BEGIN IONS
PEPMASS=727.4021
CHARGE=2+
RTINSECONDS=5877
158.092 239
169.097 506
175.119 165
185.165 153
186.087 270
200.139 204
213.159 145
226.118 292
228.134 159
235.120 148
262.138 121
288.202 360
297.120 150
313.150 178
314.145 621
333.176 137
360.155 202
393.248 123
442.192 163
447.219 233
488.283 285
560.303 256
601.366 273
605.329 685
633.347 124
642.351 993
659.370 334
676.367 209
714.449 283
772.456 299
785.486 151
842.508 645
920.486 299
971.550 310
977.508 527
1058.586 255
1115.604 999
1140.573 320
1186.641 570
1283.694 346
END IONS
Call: AVPAGSEGALIAELR (99%)
Theoretical neutral mass: 1452.7936 Da | Matched intensity: 57% | Backbone bonds with an ion: 12 of 14 | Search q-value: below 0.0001 | Taxon: Ruegeria pomeroyi
Ions assigned: 158.092 is y1-NH3 | 169.097 is internal PA | 175.119 is y1 | 226.118 is internal PAG | 288.202 is y2 | 313.150 is internal PAGS | 393.248 is y7^2 | 442.192 is internal PAGSE | 488.283 is y4 | 601.366 is y5 | 633.347 is y13-H2O^2 | 642.351 is y13^2 | 714.449 is y6 | 785.486 is y7 | 842.508 is y8 | 971.550 is y9 | 1058.586 is y10 | 1115.604 is y11 | 1186.641 is y12 | 1283.694 is y13
Probable co-eluting peptide: NAQYGPFAPDFVK (2+), giving 186.087 is b2 | 314.145 is b3 | 605.329 is y5 | 676.367 is y6 | 920.486 is y8 | 977.508 is y9 | 1140.573 is y10

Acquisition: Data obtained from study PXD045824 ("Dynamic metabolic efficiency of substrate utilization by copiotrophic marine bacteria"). Organisms in this study: Alteromonas macleodii and Ruegeria pomeroyi DSS-3. Sample details: strain: DSS-3; material: cells; medium: acetate. Enzyme used for proteolysis: trypsin. The mass spectrometer was Orbitrap Fusion.